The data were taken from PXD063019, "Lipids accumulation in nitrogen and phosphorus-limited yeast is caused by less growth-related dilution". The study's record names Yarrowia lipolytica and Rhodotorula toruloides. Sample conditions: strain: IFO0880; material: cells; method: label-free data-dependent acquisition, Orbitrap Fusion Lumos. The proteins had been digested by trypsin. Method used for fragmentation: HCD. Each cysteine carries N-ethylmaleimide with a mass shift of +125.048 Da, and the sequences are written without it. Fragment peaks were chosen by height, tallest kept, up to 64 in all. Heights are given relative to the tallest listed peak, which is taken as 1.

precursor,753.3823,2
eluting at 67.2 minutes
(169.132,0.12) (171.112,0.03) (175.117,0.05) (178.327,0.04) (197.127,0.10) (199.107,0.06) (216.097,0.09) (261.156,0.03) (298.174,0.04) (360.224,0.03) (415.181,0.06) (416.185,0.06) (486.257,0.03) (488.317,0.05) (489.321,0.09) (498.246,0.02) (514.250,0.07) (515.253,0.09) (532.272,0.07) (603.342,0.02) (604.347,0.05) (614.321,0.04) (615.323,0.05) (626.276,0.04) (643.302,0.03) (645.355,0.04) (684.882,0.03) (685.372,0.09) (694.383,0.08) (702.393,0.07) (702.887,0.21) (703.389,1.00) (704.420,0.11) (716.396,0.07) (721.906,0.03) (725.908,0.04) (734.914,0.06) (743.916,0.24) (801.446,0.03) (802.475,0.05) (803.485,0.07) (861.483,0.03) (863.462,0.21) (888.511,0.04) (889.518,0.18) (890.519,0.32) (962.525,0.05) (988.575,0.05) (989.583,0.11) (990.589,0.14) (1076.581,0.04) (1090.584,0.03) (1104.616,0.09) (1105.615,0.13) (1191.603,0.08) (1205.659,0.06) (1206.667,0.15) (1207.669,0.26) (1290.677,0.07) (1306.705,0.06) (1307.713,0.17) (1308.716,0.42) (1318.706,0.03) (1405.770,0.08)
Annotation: y(3) +GGK = 261.156, y(4) +V = 360.224, y(6) +GD = 532.272, y(7) +I = 645.355, y(8) +A = 716.396, y(9) +F = 863.462, y(10) +V = 962.525, y(11) +N = 1076.581, y(12) +D = 1191.603, y(13) +V = 1290.677, b(2) +TN = 216.097, b(6) = 643.302, y(6)-NH3 = 515.253, b(6)-NH3 = 626.276
Sequences that fit:
1. TNVDNVFAIGDVGGK: 90%
Modified residues: none
Formula: C65H104N18O23
Calculated monoisotopic mass: 1504.7522 Da
Explained intensity: 15%
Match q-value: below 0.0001
Precursor neutral mass: 1504.750 Da
Order taken from the database: T1-N2, G10-D11, G13-K15